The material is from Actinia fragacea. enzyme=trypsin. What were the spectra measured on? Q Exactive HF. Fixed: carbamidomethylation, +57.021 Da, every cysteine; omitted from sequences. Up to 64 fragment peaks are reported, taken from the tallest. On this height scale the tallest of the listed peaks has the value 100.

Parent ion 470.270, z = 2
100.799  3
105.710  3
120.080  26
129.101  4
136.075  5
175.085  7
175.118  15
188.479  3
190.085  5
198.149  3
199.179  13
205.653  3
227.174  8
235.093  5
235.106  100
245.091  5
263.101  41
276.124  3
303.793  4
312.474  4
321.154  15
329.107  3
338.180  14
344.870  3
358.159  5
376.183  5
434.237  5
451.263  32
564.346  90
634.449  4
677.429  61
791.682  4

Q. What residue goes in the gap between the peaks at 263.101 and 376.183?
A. Delta = 113.082; match: leucine or isoleucine (L/I) (residue mass 113.084).

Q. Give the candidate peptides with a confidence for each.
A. DFIILYR (confidence 0.99)

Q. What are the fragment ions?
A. immonium F (120.080), immonium Y (136.075), y1 (175.118), int. II-CO (199.179), int. II (227.174), a2 (235.106), b2-H2O (245.091), b2 (263.101), y2-NH3 (321.154), y2 (338.180), b3 (376.183), y3-NH3 (434.237), y3 (451.263), y4 (564.346), y5 (677.429)